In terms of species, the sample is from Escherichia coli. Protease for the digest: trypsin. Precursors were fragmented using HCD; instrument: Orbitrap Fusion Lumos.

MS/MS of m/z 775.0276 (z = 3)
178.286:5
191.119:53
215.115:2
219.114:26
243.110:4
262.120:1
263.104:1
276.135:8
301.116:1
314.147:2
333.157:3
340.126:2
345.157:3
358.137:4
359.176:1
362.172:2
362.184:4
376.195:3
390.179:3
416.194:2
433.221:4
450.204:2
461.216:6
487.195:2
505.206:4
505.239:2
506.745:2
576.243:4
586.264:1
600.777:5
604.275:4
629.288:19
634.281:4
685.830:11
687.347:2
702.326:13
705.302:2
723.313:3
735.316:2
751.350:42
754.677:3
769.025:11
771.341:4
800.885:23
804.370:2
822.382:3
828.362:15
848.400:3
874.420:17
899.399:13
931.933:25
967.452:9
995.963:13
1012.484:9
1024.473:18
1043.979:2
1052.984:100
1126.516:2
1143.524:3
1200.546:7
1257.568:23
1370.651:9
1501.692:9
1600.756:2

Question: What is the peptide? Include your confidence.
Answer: AFGGGADFVMLGGMLAGHEESGGR, probability 99%

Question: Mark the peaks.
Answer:
191.119  a2
215.115  y2-NH3
219.114  b2
243.110  internal GGGA
262.120  internal FGG
263.104  internal DF
276.135  b3
301.116  internal GGAD
333.157  b4
359.176  internal MLGG
362.172  internal DFV
362.184  a5
376.195  y4
390.179  b5
433.221  a6
450.204  y9(2+)
461.216  b6
505.239  y5
506.745  y10(2+)
576.243  b7
600.777  y12(2+)
629.288  y13(2+)
634.281  y6
685.830  y14(2+)
702.326  y22(3+)
705.302  b8-H2O
723.313  b8
751.350  y15(2+)
769.025  precursor-H2O(3+)
771.341  y7
800.885  y16(2+)
804.370  b9-H2O
822.382  b9
828.362  y8
874.420  y17(2+)
899.399  y9
931.933  y18(2+)
967.452  y19(2+)
995.963  y20(2+)
1012.484  y10
1024.473  y21(2+)
1043.979  y22-H2O(2+)
1052.984  y22(2+)
1126.516  y23(2+)
1143.524  y11
1200.546  y12
1257.568  y13
1370.651  y14
1501.692  y15
1600.756  y16